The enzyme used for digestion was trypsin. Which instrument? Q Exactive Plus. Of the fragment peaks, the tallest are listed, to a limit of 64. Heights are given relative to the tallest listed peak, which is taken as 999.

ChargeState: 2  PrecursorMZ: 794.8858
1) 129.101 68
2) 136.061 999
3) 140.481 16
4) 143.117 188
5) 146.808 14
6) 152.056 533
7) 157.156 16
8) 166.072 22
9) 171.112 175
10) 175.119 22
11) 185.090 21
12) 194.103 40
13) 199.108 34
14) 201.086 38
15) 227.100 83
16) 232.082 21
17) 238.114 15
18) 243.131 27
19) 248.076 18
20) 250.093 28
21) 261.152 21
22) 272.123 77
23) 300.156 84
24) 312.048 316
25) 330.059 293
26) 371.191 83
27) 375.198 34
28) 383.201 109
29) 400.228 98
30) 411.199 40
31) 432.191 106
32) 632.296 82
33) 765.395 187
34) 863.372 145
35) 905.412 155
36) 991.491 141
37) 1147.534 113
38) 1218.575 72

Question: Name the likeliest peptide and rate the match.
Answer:
1) AVEAAELC(cam)LEQNNK [near certain]

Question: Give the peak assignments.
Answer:
y1-H2O 129.101
a2 143.117
b2 171.112
y2 261.152
EAA internal 272.123
b3 300.156
b4 371.191
y3 375.198
y5 632.296
y7 905.412
y9 1147.534
y10 1218.575

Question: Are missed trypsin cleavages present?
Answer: Missed sites: 0.

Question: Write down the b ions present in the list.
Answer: b2, b3 and b4.

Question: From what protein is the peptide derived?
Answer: Uroporphyrinogen-III synthase (Mgu, P10746), residues 66 to 79.

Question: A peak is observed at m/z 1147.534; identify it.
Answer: The peak at m/z 1147.534 belongs to y9, i.e. the last 9 residues (ELCLEQNNK), charge 1+.